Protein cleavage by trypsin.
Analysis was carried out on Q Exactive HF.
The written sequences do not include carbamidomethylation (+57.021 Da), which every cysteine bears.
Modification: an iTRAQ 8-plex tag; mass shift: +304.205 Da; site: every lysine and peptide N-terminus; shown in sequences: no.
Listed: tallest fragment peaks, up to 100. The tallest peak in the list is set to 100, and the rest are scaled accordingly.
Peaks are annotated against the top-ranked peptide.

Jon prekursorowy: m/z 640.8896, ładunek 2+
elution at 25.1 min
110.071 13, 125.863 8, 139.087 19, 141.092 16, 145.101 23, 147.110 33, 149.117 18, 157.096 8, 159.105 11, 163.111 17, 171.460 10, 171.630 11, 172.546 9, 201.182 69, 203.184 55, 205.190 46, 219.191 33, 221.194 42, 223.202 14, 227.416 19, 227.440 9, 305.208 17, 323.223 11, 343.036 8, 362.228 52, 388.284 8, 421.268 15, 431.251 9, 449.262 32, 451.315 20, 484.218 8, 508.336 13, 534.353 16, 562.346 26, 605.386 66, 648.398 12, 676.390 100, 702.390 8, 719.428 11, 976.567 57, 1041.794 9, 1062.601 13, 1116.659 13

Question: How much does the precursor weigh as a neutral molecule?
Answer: 1279.765 Da = 2 × (m/z − 1.00728).

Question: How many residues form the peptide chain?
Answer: Length: 7 residues.

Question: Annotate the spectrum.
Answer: intact tag (305.208), b1+ (362.228), a2+ (421.268), b2-H2O+ (431.251), b2+ (449.262), y1+ (451.315), y2+ (508.336), a3+ (534.353), b3+ (562.346), y3+ (605.386), b4+ (676.390), y4+ (719.428)

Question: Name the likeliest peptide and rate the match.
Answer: GSLNPGK 0.99

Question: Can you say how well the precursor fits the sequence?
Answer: The calculated value is m/z 640.8928, and the resulting error is -4.9 ppm.

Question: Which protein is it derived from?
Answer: hexokinase (A0A8C2XS20), residues 277 to 283 (not unique: other genes encoding it, 19).